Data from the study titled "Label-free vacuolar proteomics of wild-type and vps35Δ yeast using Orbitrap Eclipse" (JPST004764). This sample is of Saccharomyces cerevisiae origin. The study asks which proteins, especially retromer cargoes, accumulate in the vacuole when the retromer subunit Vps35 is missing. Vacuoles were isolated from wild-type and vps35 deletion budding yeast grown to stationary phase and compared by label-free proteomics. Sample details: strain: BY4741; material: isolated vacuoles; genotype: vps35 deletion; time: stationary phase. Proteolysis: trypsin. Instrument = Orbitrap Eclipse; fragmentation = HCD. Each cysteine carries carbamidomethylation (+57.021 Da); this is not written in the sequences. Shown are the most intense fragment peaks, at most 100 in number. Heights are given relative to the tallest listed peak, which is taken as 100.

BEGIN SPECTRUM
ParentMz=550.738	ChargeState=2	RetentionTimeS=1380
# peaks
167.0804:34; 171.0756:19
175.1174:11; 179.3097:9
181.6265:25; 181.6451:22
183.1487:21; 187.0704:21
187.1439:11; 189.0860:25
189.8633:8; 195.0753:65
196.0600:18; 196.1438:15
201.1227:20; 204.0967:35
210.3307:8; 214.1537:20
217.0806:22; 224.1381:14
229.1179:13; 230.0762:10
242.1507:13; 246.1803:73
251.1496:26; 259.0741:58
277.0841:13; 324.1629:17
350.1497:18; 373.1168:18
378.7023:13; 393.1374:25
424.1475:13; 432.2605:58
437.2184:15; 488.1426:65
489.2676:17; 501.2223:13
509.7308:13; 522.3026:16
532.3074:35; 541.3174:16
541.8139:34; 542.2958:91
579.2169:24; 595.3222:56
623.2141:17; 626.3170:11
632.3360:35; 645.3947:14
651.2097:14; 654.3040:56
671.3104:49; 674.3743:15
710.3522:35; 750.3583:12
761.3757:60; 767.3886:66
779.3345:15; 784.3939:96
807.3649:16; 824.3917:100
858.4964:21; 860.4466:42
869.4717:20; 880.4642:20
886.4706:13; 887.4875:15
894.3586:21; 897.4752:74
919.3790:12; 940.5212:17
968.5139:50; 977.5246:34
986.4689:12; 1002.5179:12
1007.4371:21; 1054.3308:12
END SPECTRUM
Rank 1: EM[Oxidation]NDYWVK
Confidence in the match: 99%
Formula: C49H69N11O16S; Calculated monoisotopic mass: 1099.4644 Da; Matched intensity: 25%; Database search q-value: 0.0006; Stretches of unproven order: E1-M2, V7-K8
Peak annotations: y6 (824.3917), y2 (246.1803), b4-H2O (488.1426), y3 (432.2605), b2-H2O (259.0741), y4 (595.3222), y5 (710.3522), internal NDY (393.1374), internal NDYW (579.2169), b3-H2O (373.1168), y6-NH3 (807.3649), b5-H2O (651.2097), b2 (277.0841)